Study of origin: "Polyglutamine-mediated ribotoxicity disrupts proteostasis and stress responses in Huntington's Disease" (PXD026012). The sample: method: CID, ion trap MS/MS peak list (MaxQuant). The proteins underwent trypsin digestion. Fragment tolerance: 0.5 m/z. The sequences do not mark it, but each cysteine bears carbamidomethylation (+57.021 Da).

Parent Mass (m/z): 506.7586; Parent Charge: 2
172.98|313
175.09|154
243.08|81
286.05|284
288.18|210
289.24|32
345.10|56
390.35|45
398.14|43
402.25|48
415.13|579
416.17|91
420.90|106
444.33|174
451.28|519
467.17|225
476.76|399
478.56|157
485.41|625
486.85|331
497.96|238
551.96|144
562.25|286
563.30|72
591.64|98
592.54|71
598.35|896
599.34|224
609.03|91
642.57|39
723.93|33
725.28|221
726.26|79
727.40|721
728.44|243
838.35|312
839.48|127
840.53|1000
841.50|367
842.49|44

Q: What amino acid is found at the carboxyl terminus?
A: R, arginine.

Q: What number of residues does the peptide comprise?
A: It contains 7 residues.

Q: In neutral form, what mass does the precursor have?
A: Result 1011.503 Da; calc: (m/z − 1.00728) × 2.

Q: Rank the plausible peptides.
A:
- [Carbamyl]-ELEFYLR - 0.90

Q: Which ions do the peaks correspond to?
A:
  840.53 y6
  598.35 y4
  727.40 y5
  415.13 b3
  451.28 y3
  841.50 y6 isotope
  172.98 b1
  838.35 b6
  562.25 b4
  286.05 b2
  728.44 y5 isotope
  497.96 precursor-H2O^2
  599.34 y4 isotope
  725.28 b5
  288.18 y2
  175.09 y1
  839.48 b6 isotope
  420.90 y6^2
  416.17 b3 isotope
  726.26 b5 isotope
  563.30 b4 isotope
  398.14 b3-NH3

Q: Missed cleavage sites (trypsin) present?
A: No.

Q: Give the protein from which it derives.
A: Small ribosomal subunit protein eS8 (RPS8, P62241, Homo sapiens), residues 194 to 200; the same sequence is also encoded elsewhere (other genes: 1).